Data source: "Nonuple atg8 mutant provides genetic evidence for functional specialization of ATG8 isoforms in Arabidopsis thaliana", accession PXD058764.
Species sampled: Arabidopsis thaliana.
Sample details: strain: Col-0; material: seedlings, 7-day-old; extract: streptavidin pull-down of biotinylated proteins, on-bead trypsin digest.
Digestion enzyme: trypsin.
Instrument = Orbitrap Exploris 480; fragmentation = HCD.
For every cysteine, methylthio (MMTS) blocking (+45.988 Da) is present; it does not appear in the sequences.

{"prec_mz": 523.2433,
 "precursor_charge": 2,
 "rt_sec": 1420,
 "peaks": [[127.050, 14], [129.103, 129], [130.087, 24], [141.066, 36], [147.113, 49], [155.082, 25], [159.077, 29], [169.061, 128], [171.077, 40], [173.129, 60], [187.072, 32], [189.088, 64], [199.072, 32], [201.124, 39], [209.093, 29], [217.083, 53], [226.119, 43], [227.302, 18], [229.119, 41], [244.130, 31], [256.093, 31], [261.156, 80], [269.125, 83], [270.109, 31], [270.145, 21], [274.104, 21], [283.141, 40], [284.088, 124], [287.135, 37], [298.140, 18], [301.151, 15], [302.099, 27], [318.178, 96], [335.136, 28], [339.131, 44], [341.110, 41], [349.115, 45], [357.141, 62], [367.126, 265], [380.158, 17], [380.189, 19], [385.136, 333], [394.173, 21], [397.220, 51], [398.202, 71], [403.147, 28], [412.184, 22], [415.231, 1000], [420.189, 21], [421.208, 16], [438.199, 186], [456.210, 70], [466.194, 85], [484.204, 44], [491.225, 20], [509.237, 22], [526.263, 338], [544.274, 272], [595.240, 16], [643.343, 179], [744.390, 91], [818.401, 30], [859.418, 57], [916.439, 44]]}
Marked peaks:
129.10: y1-18
130.09: y1-17
147.11: y1
155.08: PG internal
159.08: a2
169.06: b2-18
173.13: TV-28 internal
187.07: b2
189.09: DT-28 internal
199.07: DT-18 internal
201.12: TV internal
217.08: DT internal
229.12: VE internal
244.13: y2-17
261.16: y2
269.13: PGN internal
274.10: a3
284.09: b3-18
301.15: y3-17
302.10: b3
318.18: y3
385.14: b4-18
397.22: y4-18
398.20: y4-17
403.15: b4
415.23: y4
421.21: y8-18^2
484.20: b5-18
526.26: y5-18
544.27: y5
643.34: y6
744.39: y7
859.42: y8
916.44: y9
Proposed sequence: EGDTVEPGNK
Est. probability: 0.99
Modified residues: none
Elemental formula: C42H68N12O19
Precursor mass error: -0.3 ppm
Explained intensity: 73%
Bond coverage: 9 of 9
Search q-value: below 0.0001
Measured neutral mass: 1044.472 Da